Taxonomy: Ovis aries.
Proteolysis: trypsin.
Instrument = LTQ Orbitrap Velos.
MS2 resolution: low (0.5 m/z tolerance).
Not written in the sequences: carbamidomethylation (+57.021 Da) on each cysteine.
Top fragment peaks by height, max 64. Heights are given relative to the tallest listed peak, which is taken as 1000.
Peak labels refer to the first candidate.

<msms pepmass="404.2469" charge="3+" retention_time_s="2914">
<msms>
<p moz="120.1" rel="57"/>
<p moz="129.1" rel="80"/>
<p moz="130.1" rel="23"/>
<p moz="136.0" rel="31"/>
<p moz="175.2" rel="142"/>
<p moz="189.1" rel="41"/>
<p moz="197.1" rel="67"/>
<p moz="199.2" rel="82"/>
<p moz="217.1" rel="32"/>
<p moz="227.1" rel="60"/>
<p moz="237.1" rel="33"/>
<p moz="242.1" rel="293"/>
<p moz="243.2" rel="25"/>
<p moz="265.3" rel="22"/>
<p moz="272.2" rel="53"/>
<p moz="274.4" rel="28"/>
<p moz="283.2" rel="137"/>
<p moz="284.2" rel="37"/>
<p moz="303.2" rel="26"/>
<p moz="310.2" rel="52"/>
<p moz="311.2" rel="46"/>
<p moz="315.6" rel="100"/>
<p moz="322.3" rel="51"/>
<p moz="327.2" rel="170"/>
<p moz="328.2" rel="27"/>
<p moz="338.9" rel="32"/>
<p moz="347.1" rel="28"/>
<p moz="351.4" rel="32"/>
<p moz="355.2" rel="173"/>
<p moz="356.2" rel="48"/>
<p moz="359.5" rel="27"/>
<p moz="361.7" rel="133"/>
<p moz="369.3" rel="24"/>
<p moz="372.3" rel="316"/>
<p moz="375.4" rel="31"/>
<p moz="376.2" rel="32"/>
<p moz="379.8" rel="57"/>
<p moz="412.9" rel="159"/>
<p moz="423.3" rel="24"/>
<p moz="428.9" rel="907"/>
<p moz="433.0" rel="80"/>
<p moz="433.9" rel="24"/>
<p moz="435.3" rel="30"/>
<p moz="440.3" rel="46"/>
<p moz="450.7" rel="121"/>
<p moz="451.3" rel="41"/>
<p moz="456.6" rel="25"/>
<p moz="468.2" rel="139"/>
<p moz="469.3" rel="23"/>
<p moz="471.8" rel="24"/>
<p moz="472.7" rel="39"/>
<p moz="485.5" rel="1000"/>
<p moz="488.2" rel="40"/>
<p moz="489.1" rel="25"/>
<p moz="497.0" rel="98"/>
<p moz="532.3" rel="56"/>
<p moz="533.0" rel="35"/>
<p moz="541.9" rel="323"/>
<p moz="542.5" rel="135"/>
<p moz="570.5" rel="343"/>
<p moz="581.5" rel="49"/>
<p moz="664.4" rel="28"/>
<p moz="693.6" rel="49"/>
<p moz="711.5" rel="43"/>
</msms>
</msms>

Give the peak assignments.
- y1 +R, 175.2
- y5(2+), 315.6
- y6(2+) +L, 372.3
- y7(2+) +L, 428.9
- y8(2+) +L, 485.5
- y9(2+) +L, 541.9
- y9(3+), 361.7
- y10(2+) +G, 570.5
- b2 +AG, 129.1
- b3 +L, 242.1
- b4 +L, 355.2
- b5 +L, 468.2
- b6 +L, 581.5
- b8(2+) +SR, 412.9
- a4, 327.2
- b4 13C, 356.2
- b5 13C, 469.3

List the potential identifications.
AGLLLLSRPDR (0.99)

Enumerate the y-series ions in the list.
y1, y5, y6, y7, y8, y9 and y10.

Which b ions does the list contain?
b2, b3, b4, b5, b6 and b8.

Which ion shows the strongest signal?
m/z: 485.5 | Ion: y8(2+) | Description: the last 8 residues (LLLSRPDR), charge 2+